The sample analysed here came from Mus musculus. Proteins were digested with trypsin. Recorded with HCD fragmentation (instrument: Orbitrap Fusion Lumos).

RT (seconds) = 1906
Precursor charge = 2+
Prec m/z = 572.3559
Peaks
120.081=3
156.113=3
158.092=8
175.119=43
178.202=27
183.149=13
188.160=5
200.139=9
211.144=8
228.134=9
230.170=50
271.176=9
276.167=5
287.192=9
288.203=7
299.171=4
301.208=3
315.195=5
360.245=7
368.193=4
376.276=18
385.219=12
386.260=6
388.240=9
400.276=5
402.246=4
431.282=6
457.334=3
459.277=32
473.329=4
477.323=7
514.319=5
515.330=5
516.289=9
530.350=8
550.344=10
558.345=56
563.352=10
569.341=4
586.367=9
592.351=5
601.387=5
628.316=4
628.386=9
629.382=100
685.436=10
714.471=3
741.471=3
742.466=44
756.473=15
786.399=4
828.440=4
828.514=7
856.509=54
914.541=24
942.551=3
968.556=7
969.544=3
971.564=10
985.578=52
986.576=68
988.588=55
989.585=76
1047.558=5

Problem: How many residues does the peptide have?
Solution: 9 amino acid residues.

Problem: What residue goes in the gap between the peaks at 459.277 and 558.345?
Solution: Measured gap 99.068 versus residue mass 99.068: a match to valine (V).

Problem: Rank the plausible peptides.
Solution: (+229.16)-GTAVALNIR (confidence 0.99)

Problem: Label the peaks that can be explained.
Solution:
b5: 629.38
b4: 558.35
b7: 856.51
tag ion: 230.17
b6: 742.47
y1: 175.12
b3: 459.28
y7: 756.47
y3-NH3: 385.22
prec-H2O²⁺: 563.35
y6: 685.44
LN-CO internal: 200.14
LN internal: 228.13
y5: 586.37
b2: 388.24
b1: 287.19
y2-NH3: 271.18
a4: 530.35
y1-NH3: 158.09
a7: 828.51
y2: 288.20
a2: 360.25
a3: 431.28
a5: 601.39
y4: 515.33
y3: 402.25
y5-NH3: 569.34
ALN internal: 299.17
a6: 714.47

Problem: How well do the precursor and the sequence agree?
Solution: Expected m/z 572.3560; deviation -0.2 ppm.

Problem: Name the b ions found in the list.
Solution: b1, b2, b3, b4, b5, b6 and b7.

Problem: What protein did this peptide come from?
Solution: UDP-glucuronosyltransferase (Ugt2b35, Q8BJL9), residues 410 to 418.